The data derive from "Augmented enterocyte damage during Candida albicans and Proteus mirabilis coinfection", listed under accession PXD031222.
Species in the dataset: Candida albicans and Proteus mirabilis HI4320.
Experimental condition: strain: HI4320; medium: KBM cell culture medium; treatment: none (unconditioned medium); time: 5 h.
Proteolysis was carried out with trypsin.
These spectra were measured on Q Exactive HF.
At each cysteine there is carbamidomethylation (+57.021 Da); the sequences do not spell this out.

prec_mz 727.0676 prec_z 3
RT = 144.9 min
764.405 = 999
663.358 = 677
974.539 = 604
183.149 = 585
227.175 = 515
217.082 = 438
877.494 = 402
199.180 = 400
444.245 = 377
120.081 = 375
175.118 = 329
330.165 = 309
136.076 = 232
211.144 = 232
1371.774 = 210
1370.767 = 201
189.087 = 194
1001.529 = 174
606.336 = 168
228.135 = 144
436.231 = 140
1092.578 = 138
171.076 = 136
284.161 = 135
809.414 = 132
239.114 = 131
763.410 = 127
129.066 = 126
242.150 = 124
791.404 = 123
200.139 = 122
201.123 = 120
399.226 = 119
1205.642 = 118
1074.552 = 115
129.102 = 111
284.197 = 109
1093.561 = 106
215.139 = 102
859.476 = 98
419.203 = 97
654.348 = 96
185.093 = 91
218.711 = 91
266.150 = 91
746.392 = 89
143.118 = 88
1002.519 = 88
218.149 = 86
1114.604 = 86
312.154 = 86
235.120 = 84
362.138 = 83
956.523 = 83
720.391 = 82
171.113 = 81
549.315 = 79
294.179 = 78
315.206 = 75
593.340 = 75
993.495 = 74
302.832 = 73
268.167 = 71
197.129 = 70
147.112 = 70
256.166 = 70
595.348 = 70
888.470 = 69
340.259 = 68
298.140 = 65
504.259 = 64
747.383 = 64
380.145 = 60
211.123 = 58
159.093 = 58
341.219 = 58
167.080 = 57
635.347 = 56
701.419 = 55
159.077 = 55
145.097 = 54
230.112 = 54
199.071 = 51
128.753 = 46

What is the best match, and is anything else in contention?
TDILQTHPSVLPLTGGINFR, 99%

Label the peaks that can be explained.
y1 at 175.118; y3 at 436.231; y4 at 549.315; y5 at 606.336; y6 at 663.358; y7 at 764.405; y8 at 877.494; y9 at 974.539; y13 at 1370.767; b2 at 217.082; b3 at 330.165; b7 at 809.414; b9 at 993.495; b10 at 1092.578; b11 at 1205.642; y3-NH3 at 419.203; y7-H2O at 746.392; y7-NH3 at 747.383; y8-H2O at 859.476; y9-H2O at 956.523; b2-H2O at 199.071; b3-H2O at 312.154; b6-H2O at 654.348; b7-H2O at 791.404; b10-H2O at 1074.552; a2 at 189.087; internal GI-CO at 143.118; internal TG at 159.077; internal PS-H2O at 167.080; internal GI at 171.113; internal LP-CO at 183.149; internal PS at 185.093; internal LT-H2O at 197.129; internal IL-CO at 199.180; internal IN-CO at 200.139; internal LP at 211.144; internal LT at 215.139; internal IL at 227.175; internal IN at 228.135; internal QT at 230.112; internal HP at 235.120; internal TH at 239.114; internal LQ at 242.150; internal PSV-H2O at 266.150; internal PSV at 284.161; F immonium at 120.081; y13 isotope at 1371.774